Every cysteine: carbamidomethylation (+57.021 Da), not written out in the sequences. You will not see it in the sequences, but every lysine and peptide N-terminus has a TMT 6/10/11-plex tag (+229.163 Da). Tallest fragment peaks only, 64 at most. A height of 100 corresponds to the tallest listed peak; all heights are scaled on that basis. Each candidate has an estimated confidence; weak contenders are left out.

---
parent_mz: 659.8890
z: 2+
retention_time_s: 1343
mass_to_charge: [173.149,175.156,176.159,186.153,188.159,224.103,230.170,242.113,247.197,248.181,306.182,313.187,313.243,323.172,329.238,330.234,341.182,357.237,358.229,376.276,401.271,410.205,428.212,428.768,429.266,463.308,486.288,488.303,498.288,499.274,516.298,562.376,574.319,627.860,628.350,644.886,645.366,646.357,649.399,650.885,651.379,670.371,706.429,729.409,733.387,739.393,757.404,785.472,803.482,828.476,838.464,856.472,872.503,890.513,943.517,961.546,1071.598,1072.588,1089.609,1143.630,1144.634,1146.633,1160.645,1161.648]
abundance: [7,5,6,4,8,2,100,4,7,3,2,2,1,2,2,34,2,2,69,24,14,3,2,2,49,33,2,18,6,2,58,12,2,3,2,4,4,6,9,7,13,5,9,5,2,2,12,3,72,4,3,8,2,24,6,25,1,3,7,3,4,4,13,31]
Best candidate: QASPGSVSK, 0.99
Molecular formula: C51[13C]8H101N13[15N]2O18
Theoretical neutral mass: 1317.7658 Da
Explained intensity: 79%
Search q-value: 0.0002
Protein's organism: Mus musculus
Residues the ladder does not order: none
Fragment matches:
m/z 224.10: internal SPG-H2O
m/z 230.17: cleaved tag
m/z 242.11: internal SPG
m/z 330.23: a1
m/z 341.18: internal PGSV
m/z 358.23: b1
m/z 376.28: y1
m/z 401.27: a2
m/z 428.21: internal PGSVS
m/z 429.27: b2
m/z 463.31: y2
m/z 488.30: a3
m/z 498.29: b3-H2O
m/z 499.27: b3-NH3
m/z 516.30: b3
m/z 562.38: y3
m/z 650.89: precursor-H2O++
m/z 651.38: precursor-NH3++
m/z 670.37: b5
m/z 706.43: y5
m/z 729.41: a6
m/z 739.39: b6-H2O
m/z 757.40: b6
m/z 785.47: y6-H2O
m/z 803.48: y6
m/z 828.48: a7
m/z 838.46: b7-H2O
m/z 856.47: b7
m/z 872.50: y7-H2O
m/z 890.51: y7
m/z 961.55: y8

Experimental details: Organisms in this study: Homo sapiens and Mus musculus. Sample details: method: TMT isobaric labelling, high pH reversed-phase fractionation, nanoLC-MS/MS DDA; fraction: fraction 10. The protease used was trypsin. The data were collected using HCD fragmentation.